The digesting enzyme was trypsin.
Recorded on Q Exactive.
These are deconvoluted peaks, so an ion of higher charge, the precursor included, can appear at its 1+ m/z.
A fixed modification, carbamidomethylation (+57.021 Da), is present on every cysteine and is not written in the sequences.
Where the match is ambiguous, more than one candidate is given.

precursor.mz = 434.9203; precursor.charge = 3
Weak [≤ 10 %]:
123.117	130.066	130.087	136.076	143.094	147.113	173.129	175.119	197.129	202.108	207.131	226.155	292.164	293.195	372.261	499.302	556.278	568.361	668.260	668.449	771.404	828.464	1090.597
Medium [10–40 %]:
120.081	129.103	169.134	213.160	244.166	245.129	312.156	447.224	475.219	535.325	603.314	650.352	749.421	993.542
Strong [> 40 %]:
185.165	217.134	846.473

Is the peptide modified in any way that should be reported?
Nope.

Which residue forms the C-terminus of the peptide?
Lysine, written K.

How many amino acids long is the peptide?
11 residues.

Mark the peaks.
mz,ion
147.113,y1+
244.166,y2+
372.261,y3+
535.325,y4+
650.352,y5+
749.421,y6+
846.473,y7+
993.542,y8+
1090.597,y9+
213.160,b2+
129.103,y1-H2O+
130.087,y1-NH3+
226.155,y2-H2O+
828.464,y7-H2O+
185.165,a2+
169.134,internal-PV-CO
197.129,internal-PV
217.134,internal-PF-CO
245.129,internal-PF
292.164,internal-YK
312.156,internal-PVD
475.219,internal-PVDY
556.278,internal-PFPVD
603.314,internal-PVDYK
120.081,imm F
136.076,imm Y

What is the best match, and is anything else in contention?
{"VLPFPVDYKPK": "high"}

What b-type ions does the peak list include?
b2.

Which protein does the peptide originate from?
Uncharacterized protein (Tb10.61.1260, Q387Y6), residues 184 to 194; the same sequence is also encoded elsewhere (other genes: 1).